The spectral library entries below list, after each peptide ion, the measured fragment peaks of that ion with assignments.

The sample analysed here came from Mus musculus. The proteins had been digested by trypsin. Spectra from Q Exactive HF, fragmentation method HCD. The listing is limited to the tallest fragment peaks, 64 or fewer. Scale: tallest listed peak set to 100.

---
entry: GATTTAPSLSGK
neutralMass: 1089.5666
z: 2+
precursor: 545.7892
productMz: [120.081, 129.066, 129.102, 130.086, 136.076, 141.066, 143.118, 147.113, 155.082, 157.097, 157.109, 158.092, 167.082, 169.133, 173.092, 173.128, 175.108, 175.120, 183.112, 184.108, 185.092, 199.181, 201.124, 203.102, 204.134, 212.103, 218.150, 229.119, 230.112, 238.118, 240.134, 256.130, 258.143, 268.130, 276.167, 286.141, 291.166, 295.140, 298.174, 313.151, 339.167, 385.210, 396.188, 404.251, 405.208, 413.223, 442.230, 450.741, 463.752, 467.225, 491.278, 517.310, 537.273, 570.326, 588.336, 659.373, 662.299, 686.364, 732.395, 760.420, 777.377, 815.412, 848.424, 861.470]
height: [6, 12, 65, 31, 13, 7, 7, 27, 8, 25, 6, 7, 9, 8, 8, 10, 6, 26, 7, 9, 45, 10, 21, 9, 13, 25, 11, 11, 16, 6, 8, 9, 7, 14, 26, 10, 31, 11, 7, 17, 7, 9, 12, 12, 11, 10, 7, 6, 27, 8, 8, 8, 14, 12, 100, 42, 10, 15, 7, 34, 7, 10, 6, 16]
ann: [null, "b2", "y1-H2O", "y1-NH3", null, null, null, "y1", "internal AT-H2O", "internal PS-CO", null, null, "internal PS-H2O", null, "internal AT", "internal SL-CO", "internal TT-CO", null, "internal SL-H2O", null, "internal PS", null, "internal SL", "internal TT", "y2", "b3-H2O", null, null, "b3", "internal APS-H2O", "internal LSG-H2O", "internal APS", "internal LSG", null, null, null, "y3", null, "internal PSL", "b4-H2O", null, "internal PSLS", null, "y4", null, null, "internal PSLSG", null, null, null, "y5", null, "precursor-NH3++", "y6-H2O", "y6", "y7", null, null, null, "y8", null, null, null, "y9"]
Estimated confidence: near certain

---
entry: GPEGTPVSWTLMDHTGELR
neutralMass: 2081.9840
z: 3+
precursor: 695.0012
productMz: [120.081, 127.087, 129.102, 130.065, 133.061, 136.076, 147.113, 155.082, 157.134, 159.092, 169.134, 173.092, 173.128, 175.119, 177.102, 183.113, 187.071, 187.144, 197.128, 199.108, 201.123, 212.103, 215.139, 227.102, 229.118, 233.129, 233.164, 238.118, 256.130, 261.123, 261.159, 266.114, 266.150, 268.165, 272.125, 284.124, 284.160, 286.176, 288.203, 306.144, 318.181, 341.146, 349.187, 377.183, 382.253, 414.200, 424.182, 462.269, 474.267, 575.316, 586.793, 685.399, 712.374, 723.345, 800.427, 821.405, 827.401, 899.494, 958.442, 1012.581, 1071.524, 1172.572, 1358.651, 1445.684]
height: [52, 76, 39, 11, 13, 28, 13, 65, 10, 15, 54, 16, 12, 34, 10, 11, 13, 13, 34, 13, 18, 28, 19, 22, 10, 12, 10, 10, 11, 10, 9, 11, 11, 19, 19, 41, 27, 11, 39, 10, 9, 9, 33, 20, 9, 11, 18, 9, 14, 18, 9, 100, 44, 23, 29, 29, 27, 42, 33, 20, 25, 29, 10, 18]
ann: [null, "a2", null, null, null, null, null, "b2", null, "W immonium", "internal PV-CO", null, null, "y1", null, null, "internal EG", "internal TL-CO", "internal PV", "internal TP", null, null, "internal TL", "internal PE", null, null, null, null, "a3", null, null, "b3-H2O", "internal PVS-H2O", null, null, "b3", "internal PVS", null, "y2", null, null, "b4", null, null, null, "y7++", "b5-H2O", null, "y4", "y5", "y10++", null, "y6", "y12++", null, "y14++", "y7", null, "y8", null, "y9", "y10", "y11", "y12"]
Estimated confidence: near certain

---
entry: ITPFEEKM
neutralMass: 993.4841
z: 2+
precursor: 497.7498
productMz: [120.081, 129.102, 130.050, 130.065, 130.086, 132.081, 136.076, 142.123, 143.118, 147.113, 148.060, 150.058, 152.107, 159.076, 159.091, 169.133, 171.113, 173.129, 175.119, 183.113, 185.165, 187.087, 187.144, 197.128, 201.123, 213.160, 215.139, 217.134, 221.092, 221.127, 227.115, 233.131, 233.165, 237.122, 240.134, 241.081, 242.149, 245.094, 245.129, 246.124, 258.108, 258.145, 259.091, 260.197, 262.118, 277.117, 278.154, 374.171, 390.683, 407.196, 460.279, 503.211, 516.292, 559.345, 595.367, 631.306, 653.323, 666.404, 667.408, 683.303, 750.375, 780.358, 780.492, 781.372]
height: [100, 53, 6, 6, 11, 15, 30, 24, 19, 16, 6, 10, 7, 6, 8, 7, 9, 6, 21, 7, 24, 13, 39, 9, 15, 10, 31, 23, 8, 7, 16, 15, 6, 11, 15, 6, 6, 6, 18, 19, 7, 6, 7, 11, 20, 6, 9, 15, 20, 8, 6, 14, 7, 7, 6, 6, 7, 7, 13, 11, 9, 17, 14, 6]
ann: ["F immonium", null, null, null, null, null, null, null, null, null, null, "y1", null, null, null, null, null, null, null, null, null, null, "a2", "b2-H2O", null, null, "b2", null, null, null, null, null, null, null, null, null, null, null, null, null, null, null, null, null, null, null, "y2", "internal PFE", "y6++", "y3", null, "internal PFEE", null, null, null, "internal PFEEK", null, null, null, "y5", null, "y6", null, null]
Estimated confidence: near certain